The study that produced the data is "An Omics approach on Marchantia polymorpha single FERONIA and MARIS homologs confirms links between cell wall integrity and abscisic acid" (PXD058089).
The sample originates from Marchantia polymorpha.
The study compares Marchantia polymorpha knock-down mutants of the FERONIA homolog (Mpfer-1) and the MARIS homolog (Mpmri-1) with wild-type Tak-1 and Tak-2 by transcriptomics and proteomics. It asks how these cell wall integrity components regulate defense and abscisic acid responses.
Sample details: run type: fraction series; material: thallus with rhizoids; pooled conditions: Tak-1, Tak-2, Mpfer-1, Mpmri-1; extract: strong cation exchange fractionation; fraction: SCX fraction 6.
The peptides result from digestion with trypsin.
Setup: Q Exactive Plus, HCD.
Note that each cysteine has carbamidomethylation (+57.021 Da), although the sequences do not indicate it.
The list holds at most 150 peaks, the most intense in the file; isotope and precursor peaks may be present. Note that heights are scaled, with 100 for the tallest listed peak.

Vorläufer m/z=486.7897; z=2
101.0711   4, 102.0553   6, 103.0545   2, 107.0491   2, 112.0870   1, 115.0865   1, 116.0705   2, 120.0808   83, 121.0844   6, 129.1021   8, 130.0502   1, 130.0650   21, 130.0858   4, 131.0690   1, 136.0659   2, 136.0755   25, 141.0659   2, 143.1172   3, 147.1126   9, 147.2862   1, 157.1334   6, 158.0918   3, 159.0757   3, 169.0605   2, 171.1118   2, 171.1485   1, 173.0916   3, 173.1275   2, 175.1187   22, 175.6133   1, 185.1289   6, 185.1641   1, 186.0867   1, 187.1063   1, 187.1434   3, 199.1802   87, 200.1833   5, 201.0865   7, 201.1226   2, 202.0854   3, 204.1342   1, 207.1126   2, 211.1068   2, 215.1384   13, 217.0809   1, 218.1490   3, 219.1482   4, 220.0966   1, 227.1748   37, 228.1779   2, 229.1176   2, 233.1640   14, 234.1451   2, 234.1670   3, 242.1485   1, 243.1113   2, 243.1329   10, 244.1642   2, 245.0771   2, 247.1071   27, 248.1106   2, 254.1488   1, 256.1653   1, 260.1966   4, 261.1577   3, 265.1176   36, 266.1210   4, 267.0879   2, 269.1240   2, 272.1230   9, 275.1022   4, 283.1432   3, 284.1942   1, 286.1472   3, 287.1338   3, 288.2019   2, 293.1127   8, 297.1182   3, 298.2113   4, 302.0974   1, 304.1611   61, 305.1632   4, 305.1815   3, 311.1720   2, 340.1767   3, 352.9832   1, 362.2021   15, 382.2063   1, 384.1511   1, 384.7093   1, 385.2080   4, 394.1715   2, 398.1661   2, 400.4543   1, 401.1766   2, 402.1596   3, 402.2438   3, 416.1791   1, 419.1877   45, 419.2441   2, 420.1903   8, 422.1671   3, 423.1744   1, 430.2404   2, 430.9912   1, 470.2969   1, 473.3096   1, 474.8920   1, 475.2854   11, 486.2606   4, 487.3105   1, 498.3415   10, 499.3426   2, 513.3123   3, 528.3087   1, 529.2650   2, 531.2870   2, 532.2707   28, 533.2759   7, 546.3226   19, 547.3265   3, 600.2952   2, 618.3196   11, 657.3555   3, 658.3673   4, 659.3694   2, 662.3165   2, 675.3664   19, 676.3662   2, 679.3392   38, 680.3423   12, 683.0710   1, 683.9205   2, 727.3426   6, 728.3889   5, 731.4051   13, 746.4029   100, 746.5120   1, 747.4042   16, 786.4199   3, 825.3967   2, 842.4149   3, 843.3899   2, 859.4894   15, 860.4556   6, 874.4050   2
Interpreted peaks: 147.1126 = y1; 218.1490 = y2; 305.1815 = y3; 362.2021 = y4; 475.2854 = y5; 546.3226 = y6; 675.3664 = y7; 746.4029 = y8; 859.4894 = y9; 227.1748 = b2; 298.2113 = b3; 129.1021 = y1-18; 130.0858 = y1-17; 201.1226 = y2-17; 528.3087 = y6-18; 657.3555 = y7-18; 728.3889 = y8-18; 199.1802 = a2; 242.1485 = internal ALG; 272.1230 = internal AEA; 385.2080 = internal LAEA; 102.0553 = immonium E; 200.1833 = a2 isotope; 228.1779 = b2 isotope; 547.3265 = y6 isotope; 676.3662 = y7 isotope; 747.4042 = y8 isotope
Suggested sequence: LLAEALGSAK [99%]
Error: -0.3 ppm
Share of listed intensity explained: 35%
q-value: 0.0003
Observed mass: 971.565 Da
Likely also present: IEISELNR/2 at m/z 487.27, with 175.1187 = y1; 243.1329 = b2; 402.2438 = y3; 531.2870 = y4; 618.3196 = y5; 731.4051 = y6